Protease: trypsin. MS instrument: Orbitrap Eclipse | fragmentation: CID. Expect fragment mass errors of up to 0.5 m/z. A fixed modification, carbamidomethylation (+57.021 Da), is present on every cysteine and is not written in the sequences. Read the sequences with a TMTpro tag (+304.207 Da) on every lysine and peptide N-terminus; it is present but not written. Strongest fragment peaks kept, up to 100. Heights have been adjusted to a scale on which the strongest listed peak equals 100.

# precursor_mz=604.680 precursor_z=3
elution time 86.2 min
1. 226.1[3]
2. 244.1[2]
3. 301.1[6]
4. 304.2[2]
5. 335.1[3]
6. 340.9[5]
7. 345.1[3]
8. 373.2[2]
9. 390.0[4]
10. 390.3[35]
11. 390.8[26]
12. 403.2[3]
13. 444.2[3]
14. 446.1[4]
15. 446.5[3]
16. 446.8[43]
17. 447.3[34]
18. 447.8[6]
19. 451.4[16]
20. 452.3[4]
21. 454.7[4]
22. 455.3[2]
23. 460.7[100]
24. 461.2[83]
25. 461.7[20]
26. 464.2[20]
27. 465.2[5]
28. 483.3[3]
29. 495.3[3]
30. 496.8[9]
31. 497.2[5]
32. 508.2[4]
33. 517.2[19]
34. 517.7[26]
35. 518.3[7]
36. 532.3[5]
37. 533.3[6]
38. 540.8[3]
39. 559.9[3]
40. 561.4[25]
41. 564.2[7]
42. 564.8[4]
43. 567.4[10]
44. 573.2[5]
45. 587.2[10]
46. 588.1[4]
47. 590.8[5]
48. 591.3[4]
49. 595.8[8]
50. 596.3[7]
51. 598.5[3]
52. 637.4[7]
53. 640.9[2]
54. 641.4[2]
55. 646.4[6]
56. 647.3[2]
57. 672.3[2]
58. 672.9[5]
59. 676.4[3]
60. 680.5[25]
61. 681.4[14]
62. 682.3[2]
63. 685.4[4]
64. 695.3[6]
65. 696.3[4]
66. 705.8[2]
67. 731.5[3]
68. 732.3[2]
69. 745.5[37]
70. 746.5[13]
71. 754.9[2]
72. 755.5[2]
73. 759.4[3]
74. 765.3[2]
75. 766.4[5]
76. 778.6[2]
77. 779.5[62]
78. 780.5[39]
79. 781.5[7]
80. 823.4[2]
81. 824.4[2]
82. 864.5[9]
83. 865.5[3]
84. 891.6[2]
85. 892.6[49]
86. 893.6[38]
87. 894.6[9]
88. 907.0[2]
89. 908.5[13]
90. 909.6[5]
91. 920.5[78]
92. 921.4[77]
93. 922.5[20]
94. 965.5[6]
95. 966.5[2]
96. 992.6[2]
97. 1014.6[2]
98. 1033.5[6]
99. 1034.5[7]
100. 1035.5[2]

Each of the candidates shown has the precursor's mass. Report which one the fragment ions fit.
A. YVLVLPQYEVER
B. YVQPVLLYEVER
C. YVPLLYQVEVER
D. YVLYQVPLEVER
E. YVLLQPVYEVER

Option A.

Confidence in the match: confident, 99%
Interpreted peaks: 304.2 y2; 460.7 y7++; 517.7 y8++; 532.3 y4; 567.4 b2; 672.9 y11++; 680.5 b3; 681.4 b3 isotope; 695.3 y5; 779.5 b4; 780.5 b4 isotope; 823.4 y6; 824.4 y6 isotope; 892.6 b5; 920.5 y7; 1033.5 y8